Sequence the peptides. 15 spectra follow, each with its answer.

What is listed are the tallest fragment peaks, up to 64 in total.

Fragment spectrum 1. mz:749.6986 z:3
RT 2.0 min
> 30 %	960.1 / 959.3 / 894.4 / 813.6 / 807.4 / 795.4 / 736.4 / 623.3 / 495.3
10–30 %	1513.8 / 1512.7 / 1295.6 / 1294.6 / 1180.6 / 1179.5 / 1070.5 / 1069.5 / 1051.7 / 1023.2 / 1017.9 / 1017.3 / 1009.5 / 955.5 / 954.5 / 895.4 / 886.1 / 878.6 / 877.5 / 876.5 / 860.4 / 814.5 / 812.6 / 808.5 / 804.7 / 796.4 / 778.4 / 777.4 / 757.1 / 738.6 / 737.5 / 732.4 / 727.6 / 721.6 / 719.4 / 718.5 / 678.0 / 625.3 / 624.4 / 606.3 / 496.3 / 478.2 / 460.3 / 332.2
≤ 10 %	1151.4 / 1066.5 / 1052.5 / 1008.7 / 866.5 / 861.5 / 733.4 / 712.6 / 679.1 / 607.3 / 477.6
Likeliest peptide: NTDFFGLVDGLNFALQYQGK (highly likely)
Assignments: 332.2 -> y_3 | 478.2 -> b_4 | 495.3 -> y_4 | 496.3 -> y_4 M+1 | 606.3 -> y_5-NH3 | 623.3 -> y_5 | 624.4 -> y_5 M+1 | 736.4 -> y_6 | 737.5 -> y_6 M+1 | 777.4 -> b_7-H2O | 778.4 -> b_7-NH3 | 795.4 -> b_7 | 796.4 -> b_7 M+1 | 807.4 -> y_7 | 808.5 -> y_7 M+1 | 876.5 -> b_8-H2O or y_16-H2O^2+ | 894.4 -> b_8 | 895.4 -> b_8 M+1 | 954.5 -> y_8 | 955.5 -> y_8 M+1 | 959.3 -> y_17^2+ | 1009.5 -> b_9 | 1066.5 -> b_10 | 1179.5 -> b_11 | 1180.6 -> b_11 M+1

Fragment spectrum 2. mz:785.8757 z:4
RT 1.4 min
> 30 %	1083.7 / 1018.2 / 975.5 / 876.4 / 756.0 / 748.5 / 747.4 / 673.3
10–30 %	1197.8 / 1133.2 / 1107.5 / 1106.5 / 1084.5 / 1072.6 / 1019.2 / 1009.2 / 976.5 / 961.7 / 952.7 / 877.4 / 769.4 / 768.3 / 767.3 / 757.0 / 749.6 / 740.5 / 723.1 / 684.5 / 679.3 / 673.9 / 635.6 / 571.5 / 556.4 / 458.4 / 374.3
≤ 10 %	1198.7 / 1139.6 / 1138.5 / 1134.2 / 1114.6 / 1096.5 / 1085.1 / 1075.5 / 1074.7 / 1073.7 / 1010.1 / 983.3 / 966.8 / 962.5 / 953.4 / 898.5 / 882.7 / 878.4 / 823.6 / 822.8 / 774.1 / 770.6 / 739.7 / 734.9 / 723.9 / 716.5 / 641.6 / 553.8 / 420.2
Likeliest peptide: LIDYGFHAPTM(+15.99)SFPVAGTLMVEPTESEGK (highly likely)
Assignments: 374.3 -> y_7^2+ | 420.2 -> y_4 | 553.8 -> y_10^2+ | 747.4 -> y_7 | 748.5 -> y_7 M+1 | 876.4 -> y_8 | 877.4 -> y_8 M+1 | 882.7 -> b_16^2+ | 952.7 -> b_18-H2O^2+ | 961.7 -> b_18^2+ | 975.5 -> y_9 | 976.5 -> y_9 M+1 | 1009.2 -> b_19-H2O^2+ | 1018.2 -> b_19^2+ | 1074.7 -> b_20-H2O^2+ | 1083.7 -> b_20^2+ | 1106.5 -> y_10 | 1107.5 -> y_10 M+1 | 1133.2 -> b_21^2+ | 1197.8 -> b_22^2+

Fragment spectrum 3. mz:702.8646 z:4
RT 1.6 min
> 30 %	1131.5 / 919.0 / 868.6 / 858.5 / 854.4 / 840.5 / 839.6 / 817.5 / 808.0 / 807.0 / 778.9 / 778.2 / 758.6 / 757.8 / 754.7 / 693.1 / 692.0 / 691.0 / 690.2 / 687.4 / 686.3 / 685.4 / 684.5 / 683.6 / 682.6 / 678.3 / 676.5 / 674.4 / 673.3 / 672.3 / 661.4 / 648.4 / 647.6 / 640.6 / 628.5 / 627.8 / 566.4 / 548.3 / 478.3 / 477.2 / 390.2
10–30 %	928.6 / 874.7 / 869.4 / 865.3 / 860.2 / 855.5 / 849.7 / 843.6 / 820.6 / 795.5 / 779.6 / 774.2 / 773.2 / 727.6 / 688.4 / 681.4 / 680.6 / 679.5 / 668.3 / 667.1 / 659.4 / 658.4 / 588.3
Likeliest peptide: VYPIAQC(+57.02)NNAYIFPGIGLGVIASGASR (highly likely)
Assignments: 390.2 -> y_4 | 477.2 -> y_5 | 548.3 -> y_6 | 627.8 -> y_14^2+ | 661.4 -> y_7 | 672.3 -> b_6 | 778.2 -> b_13^2+ | 817.5 -> y_9 | 839.6 -> y_17^2+ | 1131.5 -> b_10 or b_21^2+

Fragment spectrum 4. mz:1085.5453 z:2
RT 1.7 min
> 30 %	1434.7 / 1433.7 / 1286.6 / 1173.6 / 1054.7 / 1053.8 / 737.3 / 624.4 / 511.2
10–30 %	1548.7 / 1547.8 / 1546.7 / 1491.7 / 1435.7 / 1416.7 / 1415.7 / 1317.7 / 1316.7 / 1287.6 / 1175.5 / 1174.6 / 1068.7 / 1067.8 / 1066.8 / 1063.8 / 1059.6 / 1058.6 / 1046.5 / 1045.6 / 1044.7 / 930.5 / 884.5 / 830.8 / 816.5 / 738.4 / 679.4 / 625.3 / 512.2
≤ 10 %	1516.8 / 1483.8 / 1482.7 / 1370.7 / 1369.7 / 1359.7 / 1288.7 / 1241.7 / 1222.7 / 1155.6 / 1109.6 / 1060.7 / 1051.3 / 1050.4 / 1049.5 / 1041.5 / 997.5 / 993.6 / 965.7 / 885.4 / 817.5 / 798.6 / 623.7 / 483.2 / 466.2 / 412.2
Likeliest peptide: (-17.03)-QEGNVILFIDELHTM(+15.99)VGAGK (almost certain)
Assignments: 412.2 -> b_4 | 483.2 -> a_5 | 511.2 -> b_5 | 512.2 -> b_5 M+1 | 624.4 -> b_6 | 625.3 -> b_6 M+1 | 679.4 -> y_7 | 737.3 -> b_7 | 738.4 -> b_7 M+1 | 816.5 -> y_8 | 817.5 -> y_8 M+1 | 830.8 -> y_15^2+ | 884.5 -> b_8 | 885.4 -> b_8 M+1 | 965.7 -> y_18^2+ | 997.5 -> b_9 | 1041.5 -> y_10-NH3 | 1058.6 -> y_10 | 1059.6 -> y_10 M+1 | 1155.6 -> y_11-H2O | 1173.6 -> y_11 | 1174.6 -> y_11 M+1 | 1241.7 -> b_11 | 1286.6 -> y_12 | 1287.6 -> y_12 M+1 | 1415.7 -> y_13-H2O | 1416.7 -> y_13-H2O M+1 | 1433.7 -> y_13 | 1434.7 -> y_13 M+1 | 1491.7 -> b_13 | 1546.7 -> y_14 | 1547.8 -> y_14 M+1

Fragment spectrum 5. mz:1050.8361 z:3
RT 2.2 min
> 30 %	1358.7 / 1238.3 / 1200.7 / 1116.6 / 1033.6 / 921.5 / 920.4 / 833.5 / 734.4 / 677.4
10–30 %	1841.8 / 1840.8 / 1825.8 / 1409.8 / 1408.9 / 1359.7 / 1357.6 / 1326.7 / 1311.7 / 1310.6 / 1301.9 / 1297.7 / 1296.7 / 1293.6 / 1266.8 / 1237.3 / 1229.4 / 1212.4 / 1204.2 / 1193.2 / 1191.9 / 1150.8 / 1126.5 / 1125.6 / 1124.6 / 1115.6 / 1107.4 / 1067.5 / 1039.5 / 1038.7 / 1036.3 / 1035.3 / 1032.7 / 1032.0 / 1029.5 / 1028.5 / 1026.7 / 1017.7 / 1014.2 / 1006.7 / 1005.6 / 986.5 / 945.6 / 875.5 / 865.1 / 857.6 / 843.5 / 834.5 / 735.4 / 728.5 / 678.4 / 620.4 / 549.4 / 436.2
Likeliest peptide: SLLNQNGDGYGGSLTYAIGEGYSVGGAITTSK (highly likely)
Assignments: 436.2 -> y_4 | 549.4 -> y_5 | 620.4 -> y_6 | 677.4 -> y_7 | 678.4 -> y_7 M+1 | 734.4 -> y_8 | 735.4 -> y_8 M+1 | 833.5 -> y_9 | 834.5 -> y_9 M+1 | 920.4 -> y_10 | 921.5 -> y_10 M+1 | 1150.8 -> b_23-H2O^2+ | 1301.9 -> b_27^2+ | 1326.7 -> y_14 | 1408.9 -> b_29^2+

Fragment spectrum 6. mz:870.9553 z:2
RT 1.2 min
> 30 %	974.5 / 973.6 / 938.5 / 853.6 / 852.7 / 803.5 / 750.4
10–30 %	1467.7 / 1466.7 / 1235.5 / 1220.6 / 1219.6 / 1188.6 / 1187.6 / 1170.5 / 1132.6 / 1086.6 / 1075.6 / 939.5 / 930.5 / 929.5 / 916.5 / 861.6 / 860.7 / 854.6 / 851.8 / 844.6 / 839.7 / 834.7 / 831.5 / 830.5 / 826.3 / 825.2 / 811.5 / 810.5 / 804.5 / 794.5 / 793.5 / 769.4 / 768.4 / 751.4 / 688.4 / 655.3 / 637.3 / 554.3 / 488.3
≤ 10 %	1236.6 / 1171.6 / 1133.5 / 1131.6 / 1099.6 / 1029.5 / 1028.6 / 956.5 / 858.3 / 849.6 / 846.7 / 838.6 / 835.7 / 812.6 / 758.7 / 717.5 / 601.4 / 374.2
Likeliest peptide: (-17.03)-QINSQTLGLDSLNVQK (almost certain)
Assignments: 374.2 -> y_3 | 488.3 -> y_4 | 554.3 -> b_5 | 601.4 -> y_5 | 637.3 -> b_6-H2O | 655.3 -> b_6 | 688.4 -> y_6 | 750.4 -> b_7-H2O | 768.4 -> b_7 | 803.5 -> y_7 | 804.5 -> y_7 M+1 | 916.5 -> y_8 | 938.5 -> b_9 | 939.5 -> b_9 M+1 | 956.5 -> y_9-NH3 | 973.6 -> y_9 | 974.5 -> y_9 M+1 | 1086.6 -> y_10 | 1187.6 -> y_11 | 1188.6 -> y_11 M+1 | 1466.7 -> b_14 | 1467.7 -> b_14 M+1

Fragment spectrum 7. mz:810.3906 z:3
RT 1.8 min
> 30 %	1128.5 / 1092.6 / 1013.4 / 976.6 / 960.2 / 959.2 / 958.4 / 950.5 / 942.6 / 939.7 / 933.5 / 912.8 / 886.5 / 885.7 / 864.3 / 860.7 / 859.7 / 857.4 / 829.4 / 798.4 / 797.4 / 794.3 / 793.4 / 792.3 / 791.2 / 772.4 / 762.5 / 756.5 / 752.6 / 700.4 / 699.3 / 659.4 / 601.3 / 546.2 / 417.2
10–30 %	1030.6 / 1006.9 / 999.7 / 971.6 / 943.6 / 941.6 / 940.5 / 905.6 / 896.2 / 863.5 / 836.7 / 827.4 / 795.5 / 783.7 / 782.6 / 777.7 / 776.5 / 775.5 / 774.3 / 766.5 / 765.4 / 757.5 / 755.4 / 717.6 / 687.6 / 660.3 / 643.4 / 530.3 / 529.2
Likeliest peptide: GSPEQAEQMGISLAEELLENGAR (highly likely)
Assignments: 417.2 -> y_4 | 529.2 -> y_5-NH3 | 546.2 -> y_5 | 659.4 -> y_6 | 660.3 -> y_6 M+1 | 699.3 -> b_7 | 700.4 -> b_14^2+ | 755.4 -> y_7-NH3 | 772.4 -> y_7 | 827.4 -> b_8 | 829.4 -> b_16^2+ | 942.6 -> b_18^2+ | 958.4 -> b_9 | 1006.9 -> b_19^2+ | 1030.6 -> y_9 | 1092.6 -> b_21^2+ | 1128.5 -> b_11 or b_22^2+

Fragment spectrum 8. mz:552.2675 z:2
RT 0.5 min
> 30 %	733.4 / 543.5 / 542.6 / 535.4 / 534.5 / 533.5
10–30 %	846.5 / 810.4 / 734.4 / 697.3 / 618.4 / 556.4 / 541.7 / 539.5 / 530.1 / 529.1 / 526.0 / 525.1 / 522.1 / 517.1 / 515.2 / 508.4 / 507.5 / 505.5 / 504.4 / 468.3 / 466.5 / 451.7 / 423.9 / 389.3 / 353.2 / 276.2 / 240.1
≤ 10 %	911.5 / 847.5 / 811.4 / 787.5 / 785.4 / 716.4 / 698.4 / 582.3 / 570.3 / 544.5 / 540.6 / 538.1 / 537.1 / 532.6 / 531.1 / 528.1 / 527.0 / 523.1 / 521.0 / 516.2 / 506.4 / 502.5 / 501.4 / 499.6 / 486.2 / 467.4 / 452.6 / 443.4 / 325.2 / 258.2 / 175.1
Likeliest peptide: EQLDNDLTR (almost certain)
Assignments: 175.1 -> y_1 | 240.1 -> b_2-H2O | 276.2 -> y_2 | 353.2 -> b_3-H2O | 389.3 -> y_3 | 423.9 -> y_7^2+ | 468.3 -> b_4-H2O | 486.2 -> b_4 | 504.4 -> y_4 | 582.3 -> b_5-H2O | 618.4 -> y_5 | 697.3 -> b_6-H2O | 716.4 -> y_6-NH3 | 733.4 -> y_6 | 734.4 -> y_6 M+1 | 810.4 -> b_7-H2O | 846.5 -> y_7 | 847.5 -> y_7 M+1 | 911.5 -> b_8-H2O

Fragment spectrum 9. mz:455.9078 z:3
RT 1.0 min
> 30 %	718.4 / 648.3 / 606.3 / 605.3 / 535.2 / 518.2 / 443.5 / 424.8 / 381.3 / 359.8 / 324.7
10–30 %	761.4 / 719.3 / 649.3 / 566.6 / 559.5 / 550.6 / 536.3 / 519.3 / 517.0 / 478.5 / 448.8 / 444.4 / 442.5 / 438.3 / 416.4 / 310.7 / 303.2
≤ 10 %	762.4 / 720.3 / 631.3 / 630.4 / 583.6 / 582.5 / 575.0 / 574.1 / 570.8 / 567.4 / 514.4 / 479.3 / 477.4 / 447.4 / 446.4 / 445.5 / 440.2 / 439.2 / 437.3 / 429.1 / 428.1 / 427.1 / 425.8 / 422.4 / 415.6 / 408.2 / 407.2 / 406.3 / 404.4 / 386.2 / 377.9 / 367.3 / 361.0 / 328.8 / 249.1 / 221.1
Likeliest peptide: TFSQAIISGQWK (highly likely)
Assignments: 221.1 -> a_2 | 249.1 -> b_2 | 303.2 -> y_5^2+ | 324.7 -> b_6^2+ | 359.8 -> y_6^2+ | 381.3 -> b_7^2+ | 416.4 -> y_7^2+ | 424.8 -> b_8^2+ | 518.2 -> y_4 | 519.3 -> y_4 M+1 | 535.2 -> b_5 | 536.3 -> b_5 M+1 | 559.5 -> y_10^2+ | 605.3 -> y_5 | 606.3 -> y_5 M+1 | 648.3 -> b_6 | 649.3 -> b_6 M+1 | 718.4 -> y_6 | 719.3 -> y_6 M+1 | 761.4 -> b_7 | 762.4 -> b_7 M+1

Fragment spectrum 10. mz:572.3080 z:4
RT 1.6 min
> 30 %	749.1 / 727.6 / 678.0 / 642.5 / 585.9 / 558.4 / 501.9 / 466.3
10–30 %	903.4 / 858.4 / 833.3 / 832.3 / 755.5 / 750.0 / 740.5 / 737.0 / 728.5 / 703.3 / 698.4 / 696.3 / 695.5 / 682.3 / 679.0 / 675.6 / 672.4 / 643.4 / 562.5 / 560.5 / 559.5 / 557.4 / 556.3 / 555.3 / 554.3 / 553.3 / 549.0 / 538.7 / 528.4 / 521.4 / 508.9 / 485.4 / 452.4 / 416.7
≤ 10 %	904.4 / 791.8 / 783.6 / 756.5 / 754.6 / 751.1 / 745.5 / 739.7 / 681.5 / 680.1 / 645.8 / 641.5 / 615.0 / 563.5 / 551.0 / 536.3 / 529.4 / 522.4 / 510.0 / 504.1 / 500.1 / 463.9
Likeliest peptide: NELEAFEVALENVRPTVEVK (highly likely)
Assignments: 585.9 -> y_10^2+ | 642.5 -> y_11^2+ | 672.4 -> y_6 | 678.0 -> y_12^2+ | 727.6 -> y_13^2+

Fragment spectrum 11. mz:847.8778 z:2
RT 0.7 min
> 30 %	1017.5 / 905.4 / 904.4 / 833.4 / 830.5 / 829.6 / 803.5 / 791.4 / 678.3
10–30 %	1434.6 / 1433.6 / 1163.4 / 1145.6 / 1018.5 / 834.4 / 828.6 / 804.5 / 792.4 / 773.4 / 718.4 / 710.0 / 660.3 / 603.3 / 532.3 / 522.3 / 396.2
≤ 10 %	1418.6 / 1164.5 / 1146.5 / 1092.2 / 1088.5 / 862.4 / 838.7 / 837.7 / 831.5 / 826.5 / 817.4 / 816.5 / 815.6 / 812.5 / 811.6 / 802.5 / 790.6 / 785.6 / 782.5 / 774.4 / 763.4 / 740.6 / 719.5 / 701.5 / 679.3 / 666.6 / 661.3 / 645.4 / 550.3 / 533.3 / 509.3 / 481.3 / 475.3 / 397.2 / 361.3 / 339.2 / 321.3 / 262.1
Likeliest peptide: SSVSNGGSVELSWDDR (highly likely)
Assignments: 361.3 -> b_4 | 475.3 -> b_5 | 532.3 -> b_6 | 533.3 -> b_6 M+1 | 660.3 -> y_5-H2O | 678.3 -> y_5 | 679.3 -> y_5 M+1 | 773.4 -> y_6-H2O | 791.4 -> y_6 | 792.4 -> y_6 M+1 | 904.4 -> b_10 | 905.4 -> b_10 M+1 | 1017.5 -> b_11 | 1018.5 -> b_11 M+1 | 1088.5 -> y_9-H2O | 1145.6 -> y_10-H2O | 1163.4 -> y_10 | 1164.5 -> y_10 M+1

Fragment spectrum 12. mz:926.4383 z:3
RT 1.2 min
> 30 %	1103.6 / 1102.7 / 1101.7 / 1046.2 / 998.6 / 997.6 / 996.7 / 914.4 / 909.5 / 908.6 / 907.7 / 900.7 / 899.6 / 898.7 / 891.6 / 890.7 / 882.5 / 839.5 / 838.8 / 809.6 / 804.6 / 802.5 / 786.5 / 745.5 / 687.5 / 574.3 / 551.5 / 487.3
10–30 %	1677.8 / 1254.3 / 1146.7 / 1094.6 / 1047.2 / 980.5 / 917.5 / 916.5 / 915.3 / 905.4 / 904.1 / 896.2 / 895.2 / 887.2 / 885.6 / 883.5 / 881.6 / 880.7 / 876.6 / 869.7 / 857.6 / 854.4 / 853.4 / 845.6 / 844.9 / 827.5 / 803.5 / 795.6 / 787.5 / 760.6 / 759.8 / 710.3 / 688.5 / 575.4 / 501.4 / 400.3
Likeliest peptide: VLGENGQEAVGSM(+15.99)GDDTPFAVLSSQPR (highly likely)
Assignments: 400.3 -> y_3 | 487.3 -> y_4 | 551.5 -> y_10^2+ | 574.3 -> y_5 | 575.4 -> y_5 M+1 | 687.5 -> y_6 | 688.5 -> y_6 M+1 | 745.5 -> y_14^2+ | 786.5 -> y_7 | 787.5 -> y_7 M+1 | 827.5 -> b_8 | 838.8 -> b_17^2+ | 857.6 -> y_8 | 980.5 -> b_10-NH3 | 996.7 -> b_20^2+ | 997.6 -> b_10 | 998.6 -> b_10 M+1 | 1046.2 -> b_21^2+ | 1101.7 -> y_10 | 1102.7 -> b_22^2+

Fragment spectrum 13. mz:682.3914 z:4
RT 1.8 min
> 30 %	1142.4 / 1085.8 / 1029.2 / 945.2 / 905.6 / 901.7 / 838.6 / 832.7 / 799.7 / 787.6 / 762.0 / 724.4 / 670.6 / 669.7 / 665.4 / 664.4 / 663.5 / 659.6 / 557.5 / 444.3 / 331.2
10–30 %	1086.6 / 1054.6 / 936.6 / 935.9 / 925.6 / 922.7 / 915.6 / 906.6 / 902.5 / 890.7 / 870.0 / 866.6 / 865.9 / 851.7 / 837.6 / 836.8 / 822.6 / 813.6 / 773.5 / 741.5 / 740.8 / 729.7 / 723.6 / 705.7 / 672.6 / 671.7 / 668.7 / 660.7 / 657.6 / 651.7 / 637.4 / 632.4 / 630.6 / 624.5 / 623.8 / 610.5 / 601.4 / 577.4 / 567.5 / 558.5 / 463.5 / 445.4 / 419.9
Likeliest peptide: VVHGVLTQLGELAQQVESPALIIVGR (almost certain)
Assignments: 331.2 -> y_3 | 419.9 -> y_8^2+ | 444.3 -> y_4 | 445.4 -> y_4 M+1 | 463.5 -> y_9^2+ | 557.5 -> y_5 | 558.5 -> y_5 M+1 | 567.5 -> b_11^2+ | 577.4 -> a_6 or y_11^2+ | 659.6 -> b_13^2+ | 705.7 -> y_13^2+ | 723.6 -> b_14^2+ or y_7-H2O | 740.8 -> y_14^2+ | 741.5 -> y_7 | 787.6 -> b_15^2+ | 838.6 -> y_8 | 890.7 -> y_17^2+ | 901.7 -> b_17^2+ | 925.6 -> y_9 | 945.2 -> b_18^2+ | 1029.2 -> b_20^2+ | 1054.6 -> y_10 | 1085.8 -> b_21^2+ | 1142.4 -> b_22^2+

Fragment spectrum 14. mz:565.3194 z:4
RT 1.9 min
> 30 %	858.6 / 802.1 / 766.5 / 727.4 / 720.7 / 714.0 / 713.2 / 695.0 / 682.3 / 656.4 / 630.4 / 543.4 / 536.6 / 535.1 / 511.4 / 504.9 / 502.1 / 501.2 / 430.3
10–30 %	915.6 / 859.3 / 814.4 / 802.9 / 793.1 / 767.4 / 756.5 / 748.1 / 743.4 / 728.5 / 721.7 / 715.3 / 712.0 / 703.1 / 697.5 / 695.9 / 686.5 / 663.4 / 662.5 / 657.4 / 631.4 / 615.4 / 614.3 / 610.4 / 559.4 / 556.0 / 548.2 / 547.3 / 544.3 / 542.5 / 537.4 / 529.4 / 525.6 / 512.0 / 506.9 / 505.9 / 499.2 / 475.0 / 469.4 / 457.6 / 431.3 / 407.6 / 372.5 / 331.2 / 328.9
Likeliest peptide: VDFEADKLKENLEALLVALK (highly likely)
Assignments: 331.2 -> y_3 | 430.3 -> y_4 | 431.3 -> y_4 M+1 | 511.4 -> b_13^3+ | 535.1 -> b_14^3+ | 542.5 -> y_10^2+ | 543.4 -> y_5 | 544.3 -> y_5 M+1 | 656.4 -> y_6 | 657.4 -> y_6 M+1 | 682.3 -> y_18^3+ | 720.7 -> y_19^3+ | 727.4 -> y_7 or y_13^2+ | 766.5 -> b_13^2+ | 802.1 -> b_14^2+ | 858.6 -> b_15^2+

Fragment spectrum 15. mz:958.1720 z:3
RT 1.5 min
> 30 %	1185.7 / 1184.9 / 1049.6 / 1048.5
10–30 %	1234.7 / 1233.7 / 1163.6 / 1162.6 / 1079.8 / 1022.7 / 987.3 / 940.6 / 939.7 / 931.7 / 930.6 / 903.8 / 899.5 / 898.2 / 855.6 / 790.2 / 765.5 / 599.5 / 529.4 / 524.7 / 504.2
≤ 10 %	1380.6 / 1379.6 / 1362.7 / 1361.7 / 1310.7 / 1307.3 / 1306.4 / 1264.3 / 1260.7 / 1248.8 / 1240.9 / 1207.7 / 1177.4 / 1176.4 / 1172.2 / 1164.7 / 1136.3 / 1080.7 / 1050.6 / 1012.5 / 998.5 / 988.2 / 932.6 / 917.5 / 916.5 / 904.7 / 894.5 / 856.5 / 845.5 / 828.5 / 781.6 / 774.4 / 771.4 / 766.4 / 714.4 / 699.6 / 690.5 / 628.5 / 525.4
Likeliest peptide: YPDQPINALNALSLQANPGEHVAILGR selected as M+1 (highly likely)
Assignments: 504.2 -> b_4 | 529.4 -> y_5 | 628.5 -> y_6 | 690.5 -> b_13-H2O^2+ | 714.4 -> b_6 | 765.5 -> y_7 | 766.4 -> y_7 M+1 | 781.6 -> y_15^2+ | 790.2 -> y_23^3+ | 828.5 -> b_7 | 855.6 -> b_16^2+ | 894.5 -> y_8 | 899.5 -> b_8 | 903.8 -> y_26^3+ or b_17-H2O^2+ | 930.6 -> y_18^2+ | 987.3 -> y_19^2+ | 1012.5 -> b_9 | 1022.7 -> y_20^2+ | 1048.5 -> y_10 | 1049.6 -> y_10 M+1 | 1079.8 -> y_21^2+ | 1136.3 -> y_22^2+ | 1162.6 -> y_11 | 1163.6 -> y_11 M+1 | 1172.2 -> b_22^2+ | 1184.9 -> y_23^2+ | 1207.7 -> b_23^2+ | 1233.7 -> y_12 | 1234.7 -> y_12 M+1 | 1248.8 -> y_24^2+ | 1264.3 -> b_24^2+ | 1306.4 -> y_25^2+ | 1310.7 -> b_12 | 1361.7 -> y_13 | 1362.7 -> y_13 M+1 | 1379.6 -> b_13-H2O

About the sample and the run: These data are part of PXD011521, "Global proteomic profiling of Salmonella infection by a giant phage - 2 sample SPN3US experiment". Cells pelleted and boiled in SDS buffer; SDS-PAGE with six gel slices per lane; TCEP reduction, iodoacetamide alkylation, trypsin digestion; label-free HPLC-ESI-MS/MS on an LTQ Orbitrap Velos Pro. Proteins were proteolysed with trypsin. Instrument of acquisition: LTQ Orbitrap Velos. Fragments were measured at unit resolution, so match them within 0.5 m/z.